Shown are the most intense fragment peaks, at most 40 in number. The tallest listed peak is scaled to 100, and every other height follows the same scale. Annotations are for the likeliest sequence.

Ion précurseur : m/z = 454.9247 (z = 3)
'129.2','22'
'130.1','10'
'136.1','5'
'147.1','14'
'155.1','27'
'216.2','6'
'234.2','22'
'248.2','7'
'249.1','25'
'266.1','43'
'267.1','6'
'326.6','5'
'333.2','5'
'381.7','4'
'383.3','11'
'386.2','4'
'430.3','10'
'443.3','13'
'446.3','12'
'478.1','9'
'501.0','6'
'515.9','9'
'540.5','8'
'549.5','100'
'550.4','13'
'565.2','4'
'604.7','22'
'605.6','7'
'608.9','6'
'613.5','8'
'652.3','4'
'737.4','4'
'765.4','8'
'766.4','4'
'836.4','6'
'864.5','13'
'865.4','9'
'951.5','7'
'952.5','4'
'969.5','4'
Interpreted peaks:
y1-18 129.2
y1 147.1
y2-18 216.2
y2 234.2
b2-18 248.2
b2-17 249.1
b2 266.1
y3 333.2
b8-18^2+ 386.2
y4 446.3
y10^2+ 501.0
b10^2+ 515.9
y11-18^2+ 540.5
y11^2+ 549.5
b11^2+ 565.2
b12^2+ 608.9
y12^2+ 613.5
Candidate: HQPGGGRVQIVSK [0.99]
Calculated mass: 1361.7528 Da
Share of listed intensity explained: 60%

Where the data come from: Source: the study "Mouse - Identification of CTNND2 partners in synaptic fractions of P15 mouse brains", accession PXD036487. The sample material stems from Mus musculus. Recorded for this sample: strain: Swiss; material: brain synaptic membrane fraction; time: postnatal day 15. The peptides result from digestion with trypsin. Data were collected with HCD fragmentation on Orbitrap Fusion. MS2 resolution: low (0.5 m/z tolerance).